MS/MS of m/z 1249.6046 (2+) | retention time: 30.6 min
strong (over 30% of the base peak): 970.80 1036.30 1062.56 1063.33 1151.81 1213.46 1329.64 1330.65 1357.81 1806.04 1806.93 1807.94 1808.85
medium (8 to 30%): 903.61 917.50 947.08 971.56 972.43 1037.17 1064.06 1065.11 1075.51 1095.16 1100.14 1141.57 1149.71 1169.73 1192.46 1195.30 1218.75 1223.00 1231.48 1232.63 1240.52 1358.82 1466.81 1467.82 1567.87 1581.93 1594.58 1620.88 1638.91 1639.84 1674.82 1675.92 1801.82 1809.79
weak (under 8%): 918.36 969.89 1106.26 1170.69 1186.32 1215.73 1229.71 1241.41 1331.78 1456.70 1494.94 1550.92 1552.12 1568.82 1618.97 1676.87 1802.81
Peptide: VTVGVIQYATHPSLDNC(+57.02)YEGFK
ID confidence: 90%
Mass error: -0.0 ppm | Matched intensity: 28% | Backbone bonds with an ion: 8 of 21 | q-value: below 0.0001 | Neutral mass: 2497.195 Da | Order not shown by the fragments: V1-T2, G4-Q7, T10-H11, S13-D15, N16-K22
Interpreted peaks:
m/z 903.61: a9
m/z 917.50: y7
m/z 918.36: y7 iso1
m/z 1100.14: y19^2
m/z 1149.71: y20^2
m/z 1169.73: b11
m/z 1170.69: b11 iso1
m/z 1215.73: y10-NH3
m/z 1232.63: y10
m/z 1240.52: p-H2O^2
m/z 1329.64: y11
m/z 1330.65: y11 iso1
m/z 1466.81: y12 or b14
m/z 1567.87: y13
m/z 1568.82: y13 iso1
m/z 1581.93: b15
m/z 1638.91: y14
m/z 1639.84: y14 iso1
m/z 1801.82: y15
m/z 1802.81: y15 iso1

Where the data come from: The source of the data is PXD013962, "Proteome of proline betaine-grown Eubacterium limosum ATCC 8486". Origin (species): Eubacterium limosum. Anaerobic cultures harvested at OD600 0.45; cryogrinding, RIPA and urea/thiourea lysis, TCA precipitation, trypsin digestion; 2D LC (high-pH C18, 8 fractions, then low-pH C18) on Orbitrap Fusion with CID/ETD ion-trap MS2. Experimental condition: strain: ATCC 8486; material: cells; medium: defined medium with 50 mM proline betaine; treatment: growth substrate proline betaine. Digestion enzyme: trypsin. Tandem mass spectra were obtained on Orbitrap Fusion. Fragment m/z values are accurate only to about 0.5.